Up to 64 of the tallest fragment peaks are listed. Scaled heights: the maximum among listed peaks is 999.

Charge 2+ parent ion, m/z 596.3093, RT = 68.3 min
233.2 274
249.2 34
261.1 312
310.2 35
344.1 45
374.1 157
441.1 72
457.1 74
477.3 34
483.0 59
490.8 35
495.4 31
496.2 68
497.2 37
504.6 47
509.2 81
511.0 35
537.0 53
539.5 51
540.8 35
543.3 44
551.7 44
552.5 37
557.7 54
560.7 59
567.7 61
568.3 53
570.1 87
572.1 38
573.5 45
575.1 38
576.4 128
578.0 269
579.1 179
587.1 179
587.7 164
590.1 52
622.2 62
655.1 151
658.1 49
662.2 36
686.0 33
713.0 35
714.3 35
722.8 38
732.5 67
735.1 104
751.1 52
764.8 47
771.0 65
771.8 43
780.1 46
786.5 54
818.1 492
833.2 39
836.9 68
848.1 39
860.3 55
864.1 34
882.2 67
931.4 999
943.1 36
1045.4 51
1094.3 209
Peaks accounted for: 310.2 = y2, 441.1 = y3, 655.1 = y5, 818.1 = y6, 931.4 = y7, 1094.3 = y8, 261.1 = b2, 374.1 = b3, 751.1 = b6, 882.2 = b7, 1045.4 = b8, 233.2 = a2, 509.2 = a4, 587.1 = precursor-18(2+)
Proposed sequence: PYLYTLMYK - 0.99
Elemental formula: C59H86N10O14S
Theoretical neutral mass: 1190.6046 Da
Precursor error: -0.4 ppm
Protein: Sucrase-isomaltase, intestinal (Mgam, A0A571BF69)
Taxon: Mus musculus
Precursor neutral mass: 1190.604 Da
Specificity: one end was not made by the enzyme
Order taken from the database: T5-L6

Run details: Peptides were generated by digestion with trypsin. The fragmentation method was CID, and the measurements were made on Orbitrap Fusion Lumos. Fragment masses are of low resolution, good to about 0.5 m/z.